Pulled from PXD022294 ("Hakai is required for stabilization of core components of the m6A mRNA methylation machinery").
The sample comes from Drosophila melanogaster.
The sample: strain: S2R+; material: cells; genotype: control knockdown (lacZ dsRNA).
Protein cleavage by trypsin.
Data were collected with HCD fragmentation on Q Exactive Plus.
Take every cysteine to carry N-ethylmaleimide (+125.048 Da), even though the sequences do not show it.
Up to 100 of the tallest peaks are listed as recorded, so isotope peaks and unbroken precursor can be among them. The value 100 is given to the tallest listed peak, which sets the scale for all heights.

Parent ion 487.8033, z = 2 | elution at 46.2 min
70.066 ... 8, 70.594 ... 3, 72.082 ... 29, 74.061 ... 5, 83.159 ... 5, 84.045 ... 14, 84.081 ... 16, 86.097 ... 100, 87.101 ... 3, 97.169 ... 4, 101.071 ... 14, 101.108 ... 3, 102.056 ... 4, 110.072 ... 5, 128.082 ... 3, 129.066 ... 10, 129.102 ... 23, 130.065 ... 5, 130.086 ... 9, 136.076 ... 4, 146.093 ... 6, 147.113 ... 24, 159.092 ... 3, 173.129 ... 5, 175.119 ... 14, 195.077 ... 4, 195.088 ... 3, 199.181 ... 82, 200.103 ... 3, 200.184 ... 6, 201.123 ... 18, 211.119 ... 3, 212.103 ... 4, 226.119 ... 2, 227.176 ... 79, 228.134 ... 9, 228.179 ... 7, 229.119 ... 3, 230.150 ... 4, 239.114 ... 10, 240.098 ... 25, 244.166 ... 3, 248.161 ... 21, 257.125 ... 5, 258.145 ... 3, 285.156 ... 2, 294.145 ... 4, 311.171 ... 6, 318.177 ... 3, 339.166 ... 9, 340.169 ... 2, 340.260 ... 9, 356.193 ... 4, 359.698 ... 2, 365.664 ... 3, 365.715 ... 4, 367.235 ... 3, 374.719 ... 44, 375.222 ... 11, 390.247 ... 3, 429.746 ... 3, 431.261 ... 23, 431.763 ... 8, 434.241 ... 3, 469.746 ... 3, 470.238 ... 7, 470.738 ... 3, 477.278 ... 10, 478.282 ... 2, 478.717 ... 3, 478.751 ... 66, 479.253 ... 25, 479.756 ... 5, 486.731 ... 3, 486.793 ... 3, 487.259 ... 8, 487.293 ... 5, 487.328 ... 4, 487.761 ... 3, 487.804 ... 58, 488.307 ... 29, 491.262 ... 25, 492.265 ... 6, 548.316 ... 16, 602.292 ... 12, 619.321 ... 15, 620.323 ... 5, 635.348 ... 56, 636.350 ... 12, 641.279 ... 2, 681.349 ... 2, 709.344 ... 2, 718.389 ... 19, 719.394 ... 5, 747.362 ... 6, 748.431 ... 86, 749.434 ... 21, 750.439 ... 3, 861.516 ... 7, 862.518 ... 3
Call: ILLSASSKR
Certainty: firm, 99%
Not ruled out: none found
Mods: none
Error: +0.0 ppm
Explained intensity: 57%
Backbone bonds with an ion: 7 of 8
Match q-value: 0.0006
Precursor neutral mass: 973.592 Da
Order not shown by the fragments: S7-K8
Matched peaks: 84.08 (immonium K-NH3) | 86.10 (immonium L/I) | 87.10 (immonium L/I isotope) | 101.11 (immonium K) | 173.13 (int. LS-CO) | 175.12 (y1+) | 199.18 (a2+) | 200.18 (a2+ isotope) | 201.12 (int. LS) | 227.18 (b2+) | 228.18 (b2+ isotope) | 318.18 (y6++) | 340.26 (b3+) | 365.72 (y7-H2O++) | 374.72 (y7++) | 375.22 (y7++ isotope) | 390.25 (y3+) | 431.26 (y8++) | 431.76 (y8++ isotope) | 477.28 (y4+) | 478.28 (y4+ isotope) | 487.80 (p++) | 488.31 (p++ isotope) | 548.32 (y5+) | 635.35 (y6+) | 636.35 (y6+ isotope) | 748.43 (y7+) | 749.43 (y7+ isotope) | 750.44 (y7+ 2nd isotope) | 861.52 (y8+) | 862.52 (y8+ isotope)
Likely also present: QQVQGWTK (2+), giving 147.11 (y1+) | 248.16 (y2+) | 257.13 (b2+) | 356.19 (b3+) | 434.24 (y3+) | 491.26 (y4+) | 619.32 (y5+) | 718.39 (y6+)